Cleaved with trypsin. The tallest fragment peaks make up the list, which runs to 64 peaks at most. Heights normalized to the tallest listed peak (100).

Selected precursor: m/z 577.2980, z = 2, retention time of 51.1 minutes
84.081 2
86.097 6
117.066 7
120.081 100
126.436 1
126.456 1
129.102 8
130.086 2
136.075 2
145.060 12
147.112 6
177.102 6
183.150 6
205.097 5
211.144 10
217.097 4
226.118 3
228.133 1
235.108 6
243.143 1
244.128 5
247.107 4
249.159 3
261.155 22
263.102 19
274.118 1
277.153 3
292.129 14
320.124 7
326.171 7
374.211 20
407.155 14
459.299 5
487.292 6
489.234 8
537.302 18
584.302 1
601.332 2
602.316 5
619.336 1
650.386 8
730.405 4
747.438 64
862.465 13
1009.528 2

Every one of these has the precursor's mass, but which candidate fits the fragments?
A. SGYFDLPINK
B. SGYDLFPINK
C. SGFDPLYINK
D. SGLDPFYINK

C fits best. Matched b and y fragment ions: 4 for A, 4 for B, 10 for C and 5 for D.

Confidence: 99%
Annotated peaks: [(120.081, "imm(F)"), (747.438, "y6+"), (261.155, "y2+"), (263.102, "int(FD)"), (537.302, "y4+"), (292.129, "b3+"), (407.155, "b4+"), (862.465, "y7+"), (145.060, "b2+"), (211.144, "int(PL)"), (129.102, "y1-H2O+"), (650.386, "y5+"), (489.234, "int(DPLY)"), (320.124, "int(GFD)"), (326.171, "int(DPL)"), (117.066, "a2+"), (147.112, "y1+"), (177.102, "int(GF-CO)"), (487.292, "int(PLYI)"), (86.097, "imm(L/I)"), (235.108, "int(FD-CO)"), (183.150, "int(PL-CO)"), (205.097, "int(GF)"), (244.128, "y2-NH3+"), (730.405, "y6-NH3+"), (249.159, "int(LY-CO)"), (277.153, "int(LY)"), (84.081, "imm(K-NH3)"), (130.086, "y1-NH3+"), (136.075, "imm(Y)"), (1009.528, "y8+"), (601.332, "int(PLYIN)"), (228.133, "int(IN)"), (274.118, "b3-H2O+"), (243.143, "y2-H2O+")]